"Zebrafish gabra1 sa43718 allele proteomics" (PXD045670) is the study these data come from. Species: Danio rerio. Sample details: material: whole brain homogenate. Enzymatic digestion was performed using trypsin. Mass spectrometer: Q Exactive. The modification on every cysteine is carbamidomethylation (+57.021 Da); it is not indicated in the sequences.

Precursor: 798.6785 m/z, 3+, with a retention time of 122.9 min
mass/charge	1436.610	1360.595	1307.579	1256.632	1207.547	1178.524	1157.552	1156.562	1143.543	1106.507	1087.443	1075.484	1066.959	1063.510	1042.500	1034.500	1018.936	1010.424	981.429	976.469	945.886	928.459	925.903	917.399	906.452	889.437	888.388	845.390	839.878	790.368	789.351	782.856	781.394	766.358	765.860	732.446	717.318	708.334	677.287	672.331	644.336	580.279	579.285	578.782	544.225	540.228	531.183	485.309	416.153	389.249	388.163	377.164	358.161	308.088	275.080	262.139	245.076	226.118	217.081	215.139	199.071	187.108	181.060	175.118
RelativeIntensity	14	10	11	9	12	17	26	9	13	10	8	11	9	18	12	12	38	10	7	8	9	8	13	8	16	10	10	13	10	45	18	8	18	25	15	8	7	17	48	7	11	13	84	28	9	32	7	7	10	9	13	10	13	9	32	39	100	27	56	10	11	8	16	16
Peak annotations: y2 +DK at 262.139; y3 +D at 377.164; y4 +Y at 540.228; y5 +H at 677.287; y6 +I at 790.368; y7 +V at 889.437; y8 +S at 976.469; y9 +S at 1063.510; y10 +D at 1178.524; y11 +E at 1307.579; y12 +E at 1436.610; y13^2 +K at 782.856; y14^2 +N at 839.878; y16^2 +GD at 925.903; y18^2 +GE at 1018.936; y19^2 +L at 1075.484; y19^3 at 717.318; b2 +DE at 245.076; b3 +L at 358.161; b5 +GE at 544.225; b10 at 1087.443; b19^2 at 1066.959; y15-18^2 at 888.388; y16-17^2 at 917.399; y17-18^2 at 981.429; y18-17^2 at 1010.424; a2 at 217.081; internal-SV at 187.108; internal-HYD at 416.153; internal-HYDD at 531.183
Top hit: DELGEGDNKEEDSSVIHYDDK
Reliability: 0.99
Theoretical neutral mass: 2393.0143 Da | Intensity explained: 52% | Backbone bonds with an ion: 16 of 20 | Protein match: Chromodomain helicase DNA-binding protein 4b (chd4b, F1RBT2) | Taxon: Danio rerio | Precursor neutral mass: 2393.014 Da | Order taken from the database: D1-E2, G4-E5, G6-D7, D20-K21
Another precursor seems to contribute: NCLTNFHGM(ox)DLTR/2 at m/z 797.86, with y1 at 175.118; b2 at 275.080; b3 at 388.163; y3 at 389.249; y6 at 708.334; y7 at 845.390; y9 at 1106.507; y10 at 1207.547